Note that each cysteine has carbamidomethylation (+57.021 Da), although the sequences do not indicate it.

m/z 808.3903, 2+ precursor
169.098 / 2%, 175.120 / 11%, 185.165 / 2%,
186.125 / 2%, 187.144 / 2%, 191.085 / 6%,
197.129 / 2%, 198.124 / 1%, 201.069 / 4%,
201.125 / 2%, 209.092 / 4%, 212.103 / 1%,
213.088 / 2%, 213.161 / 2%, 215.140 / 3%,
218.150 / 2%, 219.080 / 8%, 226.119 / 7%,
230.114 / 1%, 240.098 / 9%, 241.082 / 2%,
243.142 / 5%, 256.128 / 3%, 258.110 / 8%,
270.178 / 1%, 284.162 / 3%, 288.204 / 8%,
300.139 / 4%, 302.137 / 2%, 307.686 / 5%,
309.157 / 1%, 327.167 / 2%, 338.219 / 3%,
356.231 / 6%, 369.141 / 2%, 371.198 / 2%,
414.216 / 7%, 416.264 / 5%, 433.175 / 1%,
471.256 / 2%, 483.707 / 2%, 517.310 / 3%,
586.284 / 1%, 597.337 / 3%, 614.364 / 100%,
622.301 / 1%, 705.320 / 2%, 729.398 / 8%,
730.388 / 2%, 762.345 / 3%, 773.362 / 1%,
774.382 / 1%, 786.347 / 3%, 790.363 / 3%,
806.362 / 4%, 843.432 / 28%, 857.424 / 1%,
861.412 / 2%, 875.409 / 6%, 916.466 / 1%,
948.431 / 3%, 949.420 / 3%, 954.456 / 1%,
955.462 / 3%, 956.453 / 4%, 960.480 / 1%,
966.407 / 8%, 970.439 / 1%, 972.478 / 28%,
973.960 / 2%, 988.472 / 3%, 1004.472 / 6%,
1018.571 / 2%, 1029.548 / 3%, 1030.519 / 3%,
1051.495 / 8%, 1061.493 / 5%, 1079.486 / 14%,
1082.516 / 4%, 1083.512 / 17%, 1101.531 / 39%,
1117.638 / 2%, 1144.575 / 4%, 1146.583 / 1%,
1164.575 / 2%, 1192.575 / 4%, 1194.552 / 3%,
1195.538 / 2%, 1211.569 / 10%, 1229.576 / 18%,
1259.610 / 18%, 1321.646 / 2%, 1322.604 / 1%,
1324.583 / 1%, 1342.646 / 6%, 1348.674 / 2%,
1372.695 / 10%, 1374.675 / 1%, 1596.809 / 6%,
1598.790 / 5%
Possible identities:
- CLLEQENDPTQLR (prob. 99%)
Modifications: only the fixed ones
Cleavages seen: 10 of 12
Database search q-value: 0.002
Precursor neutral mass: 1614.766 Da
Order not shown by the fragments: C1-L2, E4-Q5
Assignments: y1 (175.120) | TQ-H2O internal (212.103) | DP internal (213.088) | TQ internal (230.114) | EQ-H2O internal (240.098) | EQ internal (258.110) | y2 (288.204) | PTQ-H2O internal (309.157) | PTQ internal (327.167) | y3 (416.264) | y4 (517.310) | y5-NH3 (597.337) | y5 (614.364) | y6 (729.398) | b6 (773.362) | y7 (843.432) | y8-H2O (954.456) | y8-NH3 (955.462) | y8 (972.478) | y9-H2O (1082.516) | y9-NH3 (1083.512) | y10-H2O (1211.569) | y10 (1229.576) | y11 (1342.646)

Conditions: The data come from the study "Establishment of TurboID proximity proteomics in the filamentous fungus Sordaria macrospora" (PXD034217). Species: Sordaria macrospora. Recorded for this sample: material: mycelium; medium: Sordaria Westergaard's medium with 50 nM biotin and 40 mg/L arginine; time: 4 days growth; treatment: biotin boost 10 µM, 30 min; extract: biotin affinity purification (Strep-Tactin). The proteins underwent trypsin digestion. Run on Q Exactive HF. Where isotope peaks gave a fragment's charge, it was converted to its singly charged m/z.